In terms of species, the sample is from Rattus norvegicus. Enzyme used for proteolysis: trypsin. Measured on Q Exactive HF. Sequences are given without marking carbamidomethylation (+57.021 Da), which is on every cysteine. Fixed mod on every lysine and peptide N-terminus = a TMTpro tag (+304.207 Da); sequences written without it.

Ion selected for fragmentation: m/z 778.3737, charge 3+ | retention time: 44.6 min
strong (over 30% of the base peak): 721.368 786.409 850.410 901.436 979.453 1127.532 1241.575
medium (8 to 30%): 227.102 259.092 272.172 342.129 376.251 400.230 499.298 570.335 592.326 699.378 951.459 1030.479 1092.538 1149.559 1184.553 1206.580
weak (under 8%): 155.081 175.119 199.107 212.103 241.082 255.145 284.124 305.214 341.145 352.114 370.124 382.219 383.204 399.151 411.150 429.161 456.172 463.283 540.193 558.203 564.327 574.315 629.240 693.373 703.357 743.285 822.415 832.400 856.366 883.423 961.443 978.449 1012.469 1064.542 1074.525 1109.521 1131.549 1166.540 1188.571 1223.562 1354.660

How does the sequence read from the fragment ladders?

Precursor record: m/z 778.3737 | charge 3+ | neutral mass 2332.099 Da.

y series (read from the C-terminus; start 19.018, water plus a proton):
y1 175.119: +156.101 = R
y2 272.172: +97.053 = P
y3 400.230: +128.058 = Q
y4 499.298: +99.068 = V
y5 570.335: +71.037 = A
y6 699.378: +129.043 = E
y7 786.409: +87.031 = S
y8 901.436: +115.027 = D
y9 1030.479: +129.043 = E
y10 1127.532: +97.053 = P
y11 1184.553: +57.021 = G
y12 1241.575: +57.022 = G
y13 1354.660: +113.085 = L/I
Between the last y ion and the whole peptide (MH+): 978.45 = unidentified residues

Starting from a proton (1.007), the b series reads from the N-terminus:
b1 376.251: +375.244 = A with the terminal +304.21
b2 463.283: +87.032 = S
b3 592.326: +129.043 = E
b4 721.368: +129.042 = E
b5 850.410: +129.042 = E
b6 979.453: +129.043 = E
b7 1092.538: +113.085 = L/I
b8 1149.559: +57.021 = G
b9 1206.580: +57.021 = G

Match = ASEEEEIGGPEDSEAVQPR, mass (calc.) = 2332.099 Da. These steps cannot tell L from I.

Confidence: 99%
Matched peaks:
- 979.453: b6
- 1241.575: y12
- 850.410: b5
- 1127.532: y10
- 721.368: b4
- 901.436: y8
- 786.409: y7
- 272.172: y2
- 1184.553: y11
- 592.326: b3
- 1092.538: b7
- 400.230: y3
- 570.335: y5
- 1030.479: y9
- 1149.559: b8
- 1206.580: b9
- 951.459: a6
- 699.378: y6
- 342.129: int(PED)
- 376.251: b1
- 259.092: int(EE)
- 499.298: y4
- 227.102: int(PE)
- 1109.521: y10-H2O
- 961.443: b6-H2O
- 1012.469: y9-H2O
- 463.283: b2
- 1354.660: y13
- 199.107: int(PE-CO)
- 241.082: int(EE-H2O)
- 822.415: a5
- 175.119: y1
- 1223.562: y12-H2O
- 155.081: int(GP)
- 255.145: y2-NH3
- 399.151: int(GPED)
- 1064.542: a7
- 832.400: b5-H2O
- 883.423: y8-H2O
- 693.373: a4
- 284.124: int(GPE)
- 574.315: b3-H2O
- 429.161: int(PEDS)
- 383.204: y3-NH3
- 564.327: a3
- 703.357: b4-H2O
- 1188.571: b9-H2O
- 629.240: int(PEDSEA)
- 341.145: int(GGPE)
- 1074.525: b7-H2O
- 558.203: int(PEDSE)
- 382.219: y3-H2O
- 212.103: int(GGP)
- 1131.549: b8-H2O
- 1166.540: y11-H2O
- 305.214: tag ion